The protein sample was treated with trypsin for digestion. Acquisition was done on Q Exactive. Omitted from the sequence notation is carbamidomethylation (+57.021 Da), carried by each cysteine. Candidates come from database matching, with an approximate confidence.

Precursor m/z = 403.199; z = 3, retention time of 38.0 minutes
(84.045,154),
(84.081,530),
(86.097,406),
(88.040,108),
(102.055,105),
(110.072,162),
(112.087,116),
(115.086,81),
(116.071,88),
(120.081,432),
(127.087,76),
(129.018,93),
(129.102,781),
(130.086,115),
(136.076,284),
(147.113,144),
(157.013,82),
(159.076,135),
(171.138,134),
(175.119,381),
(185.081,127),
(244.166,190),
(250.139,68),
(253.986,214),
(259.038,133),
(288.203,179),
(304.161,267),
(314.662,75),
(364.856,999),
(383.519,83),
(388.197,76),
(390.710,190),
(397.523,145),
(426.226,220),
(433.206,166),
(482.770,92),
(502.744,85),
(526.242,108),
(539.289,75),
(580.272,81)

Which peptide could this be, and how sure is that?
DARREFEER
Estimated confidence: 99%

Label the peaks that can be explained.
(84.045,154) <Imm-E-H2O>,
(84.081,530) <unassigned>,
(86.097,406) <unassigned>,
(88.040,108) <a1>,
(102.055,105) <Imm-E>,
(110.072,162) <unassigned>,
(112.087,116) <Imm-R-NH3>,
(115.086,81) <unassigned>,
(116.071,88) <unassigned>,
(120.081,432) <Imm-F>,
(127.087,76) <unassigned>,
(129.018,93) <unassigned>,
(129.102,781) <unassigned>,
(130.086,115) <unassigned>,
(136.076,284) <unassigned>,
(147.113,144) <unassigned>,
(157.013,82) <unassigned>,
(159.076,135) <a2>,
(171.138,134) <unassigned>,
(175.119,381) <y1>,
(185.081,127) <unassigned>,
(244.166,190) <unassigned>,
(250.139,68) <b4++>,
(253.986,214) <unassigned>,
(259.038,133) <unassigned>,
(288.203,179) <unassigned>,
(304.161,267) <y2>,
(314.662,75) <b5++>,
(364.856,999) <y8+++>,
(383.519,83) <unassigned>,
(388.197,76) <b6++>,
(390.710,190) <unassigned>,
(397.523,145) <p-NH3+++>,
(426.226,220) <unassigned>,
(433.206,166) <y3>,
(482.770,92) <unassigned>,
(502.744,85) <y7-NH3++>,
(526.242,108) <unassigned>,
(539.289,75) <unassigned>,
(580.272,81) <y4>